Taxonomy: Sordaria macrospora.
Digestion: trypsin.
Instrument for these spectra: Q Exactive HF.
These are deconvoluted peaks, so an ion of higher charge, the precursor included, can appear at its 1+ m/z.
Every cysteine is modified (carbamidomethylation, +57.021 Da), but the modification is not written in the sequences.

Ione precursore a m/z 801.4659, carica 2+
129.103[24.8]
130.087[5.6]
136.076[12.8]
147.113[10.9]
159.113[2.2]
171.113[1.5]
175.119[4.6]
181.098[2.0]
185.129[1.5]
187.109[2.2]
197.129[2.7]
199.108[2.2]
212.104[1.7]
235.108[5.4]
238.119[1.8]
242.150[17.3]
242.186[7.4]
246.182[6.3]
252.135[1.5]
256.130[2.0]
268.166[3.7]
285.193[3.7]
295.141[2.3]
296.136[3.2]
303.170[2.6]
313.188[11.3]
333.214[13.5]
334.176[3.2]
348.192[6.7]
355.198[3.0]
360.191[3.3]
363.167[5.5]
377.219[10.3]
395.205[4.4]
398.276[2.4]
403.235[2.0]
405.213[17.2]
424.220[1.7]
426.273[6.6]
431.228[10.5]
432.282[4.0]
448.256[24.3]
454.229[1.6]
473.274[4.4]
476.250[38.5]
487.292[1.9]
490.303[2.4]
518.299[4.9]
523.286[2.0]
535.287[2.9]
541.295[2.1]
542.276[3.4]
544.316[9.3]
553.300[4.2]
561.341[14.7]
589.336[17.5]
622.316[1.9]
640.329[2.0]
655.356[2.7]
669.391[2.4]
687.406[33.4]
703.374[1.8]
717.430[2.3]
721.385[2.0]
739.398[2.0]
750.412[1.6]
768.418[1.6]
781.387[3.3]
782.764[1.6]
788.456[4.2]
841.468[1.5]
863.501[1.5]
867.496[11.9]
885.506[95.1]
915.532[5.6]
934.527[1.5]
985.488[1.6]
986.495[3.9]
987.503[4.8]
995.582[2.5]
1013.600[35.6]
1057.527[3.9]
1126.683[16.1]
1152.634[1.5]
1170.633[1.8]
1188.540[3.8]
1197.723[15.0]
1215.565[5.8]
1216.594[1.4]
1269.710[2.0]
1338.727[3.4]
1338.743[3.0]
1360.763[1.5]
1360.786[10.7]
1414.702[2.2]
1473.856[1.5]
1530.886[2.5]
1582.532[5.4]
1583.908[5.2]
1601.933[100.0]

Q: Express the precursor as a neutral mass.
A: 1600.917 Da, which is the difference m/z − 1.00728 multiplied by 2.

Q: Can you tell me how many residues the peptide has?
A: 16 residues long.

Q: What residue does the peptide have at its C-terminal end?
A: Lysine, symbol K.

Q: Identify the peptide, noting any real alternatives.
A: AGLYALKPTPGTVSVK - 99%

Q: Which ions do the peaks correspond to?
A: y1-H2O (129.10), y1-NH3 (130.09), imm Y (136.08), y1 (147.11), int VS-CO (159.11), int GL (171.11), int PT-H2O (181.10), int AL (185.13), int VS (187.11), int PT (199.11), int YA (235.11), int TPG-H2O (238.12), b3 (242.15), int LK (242.19), y2 (246.18), int TPG (256.13), y3 (333.21), int GLY (334.18), int LYA (348.19), int PGTV (355.20), a4 (377.22), b4 (405.21), y4 (432.28), a5 (448.26), int PTPGT (454.23), b5 (476.25), int PGTVSV (541.30), int PTPGTV (553.30), a6 (561.34), b6 (589.34), y7-H2O (669.39), y7 (687.41), b7 (717.43), y8 (788.46), y9-H2O (867.50), y9 (885.51), b9 (915.53), y10-H2O (995.58), y10 (1013.60), y11 (1126.68), b12-H2O (1152.63), y12 (1197.72), b13 (1269.71), b14-H2O (1338.74), y13 (1360.79), y14 (1473.86), y15 (1530.89), precursor (1601.93)

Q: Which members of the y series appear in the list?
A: y1, y2, y3, y4, y7, y8, y9, y10, y11, y12, y13, y14 and y15.

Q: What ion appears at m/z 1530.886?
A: Ion y15 is the peak at m/z 1530.886: the last 15 residues (GLYALKPTPGTVSVK), charge 1+.

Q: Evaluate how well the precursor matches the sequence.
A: Using the theoretical m/z of 801.4667, one obtains an error of -1.0 ppm.